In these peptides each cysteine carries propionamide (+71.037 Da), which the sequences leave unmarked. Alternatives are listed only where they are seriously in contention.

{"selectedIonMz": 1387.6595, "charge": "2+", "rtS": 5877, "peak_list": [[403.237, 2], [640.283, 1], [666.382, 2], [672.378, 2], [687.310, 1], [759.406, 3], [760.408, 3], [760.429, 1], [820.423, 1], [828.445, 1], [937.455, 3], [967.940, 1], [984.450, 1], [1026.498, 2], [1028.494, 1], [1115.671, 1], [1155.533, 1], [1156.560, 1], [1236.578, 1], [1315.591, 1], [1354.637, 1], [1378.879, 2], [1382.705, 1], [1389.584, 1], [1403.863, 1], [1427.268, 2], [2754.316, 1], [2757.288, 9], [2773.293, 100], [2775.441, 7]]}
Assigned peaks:
- 1026.498: y8
- 1155.533: y9 +E
- 672.378: b6
- 759.406: b7 +S
Peptide candidates:
1. VSMILQSPAFCEELESM[+15.9949]IQEQFK (low)

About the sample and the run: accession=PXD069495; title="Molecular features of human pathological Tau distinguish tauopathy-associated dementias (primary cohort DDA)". Source species: Homo sapiens. The sample: material: cerebral cortex; clinical group: chronic traumatic encephalopathy; extract: sarkosyl-insoluble fraction. The enzyme used for digestion was trypsin. MS/MS acquired on timsTOF Pro.